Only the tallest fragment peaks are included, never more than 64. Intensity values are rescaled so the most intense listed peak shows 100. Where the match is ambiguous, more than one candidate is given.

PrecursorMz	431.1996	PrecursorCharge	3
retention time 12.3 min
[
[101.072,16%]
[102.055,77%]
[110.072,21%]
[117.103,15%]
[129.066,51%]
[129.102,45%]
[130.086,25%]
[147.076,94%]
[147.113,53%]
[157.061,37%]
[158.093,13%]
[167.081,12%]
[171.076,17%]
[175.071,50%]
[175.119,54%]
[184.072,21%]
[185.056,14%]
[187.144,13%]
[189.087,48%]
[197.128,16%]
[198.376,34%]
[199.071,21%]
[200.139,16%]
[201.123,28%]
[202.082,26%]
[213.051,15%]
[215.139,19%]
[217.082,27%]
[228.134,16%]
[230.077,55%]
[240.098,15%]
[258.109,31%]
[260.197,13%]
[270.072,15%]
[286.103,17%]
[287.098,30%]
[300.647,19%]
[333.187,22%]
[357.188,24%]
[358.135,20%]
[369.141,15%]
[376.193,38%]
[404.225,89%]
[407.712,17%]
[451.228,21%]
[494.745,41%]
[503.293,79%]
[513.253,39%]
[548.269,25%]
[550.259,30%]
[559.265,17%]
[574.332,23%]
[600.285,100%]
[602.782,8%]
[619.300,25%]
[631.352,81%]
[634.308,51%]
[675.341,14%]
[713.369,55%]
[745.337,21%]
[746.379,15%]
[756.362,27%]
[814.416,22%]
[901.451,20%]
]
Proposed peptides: {"SSQ[Deamidated]SSTLSHSNR": "firm, 99%"}
Molecular formula: C49H82N18O23
Precursor error: -2.4 ppm
Intensity explained: 36%
Protein: Plakophilin-1 (PKP1, Q13835)
Organism: Homo sapiens
Order taken from the database: S10-N11
Fragment assignments: [(600.285, "y(5)"), (147.076, "a(2)"), (713.369, "y(6)"), (175.119, "y(1)"), (175.071, "b(2)"), (494.745, "y(9)(2+)"), (513.253, "y(4)"), (376.193, "y(3)"), (157.061, "b(2)-18"), (550.259, "y(10)-18(2+)"), (357.188, "y(6)(2+)"), (814.416, "y(7)"), (451.228, "y(8)(2+)"), (110.072, "imm. H"), (901.451, "y(8)"), (300.647, "y(5)(2+)"), (407.712, "y(7)(2+)"), (559.265, "y(10)(2+)"), (286.103, "b(3)-18"), (158.093, "y(1)-17"), (602.782, "y(11)(2+)")]

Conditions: Sampled organism(s): Homo sapiens. The sample: material: saliva; clinical group: healthy; fraction: 5. The digest was prepared with trypsin. Fragmentation method: HCD.